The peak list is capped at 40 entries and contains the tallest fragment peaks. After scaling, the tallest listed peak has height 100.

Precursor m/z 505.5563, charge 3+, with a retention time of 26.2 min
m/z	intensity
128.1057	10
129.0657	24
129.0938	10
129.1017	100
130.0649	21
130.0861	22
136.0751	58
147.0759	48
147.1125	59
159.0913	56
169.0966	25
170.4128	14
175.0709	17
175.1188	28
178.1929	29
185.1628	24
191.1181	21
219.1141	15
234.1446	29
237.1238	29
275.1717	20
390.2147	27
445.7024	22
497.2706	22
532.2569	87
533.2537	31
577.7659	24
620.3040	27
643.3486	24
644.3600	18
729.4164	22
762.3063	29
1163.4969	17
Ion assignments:
| m/z | ion |
|---|---|
| 147.1125 | y1 +K |
| 275.1717 | y2 +Q |
| 532.2569 | y4 +PC(+57.02) |
| 762.3063 | y6 +DD |
| 445.7024 | y7 2+ +K |
| 577.7659 | y9 2+ +TY |
| 175.0709 | b2 +SS |
| 129.1017 | y1-H2O |
| 130.0861 | y1-NH3 |
| 147.0759 | a2 |
| 136.0751 | imm Y |
| 159.0913 | imm W |
Sequence: SSWTYKDDPC(+57.02)QK
Confidence in the match: 99%
Lower-ranked matches: none in contention
Mods: carbamidomethylation on C10
Formula: C65H95N17O23S
Calculated mass: 1513.6507 Da
Explained intensity: 54%
Bond coverage: 7 of 11
Protein: Chloride channel CLIC-like protein 1 (CLCC1, Q96S66)

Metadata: Organism: Homo sapiens. Peptides were generated by digestion with trypsin. Acquisition instrument: Orbitrap Fusion Lumos.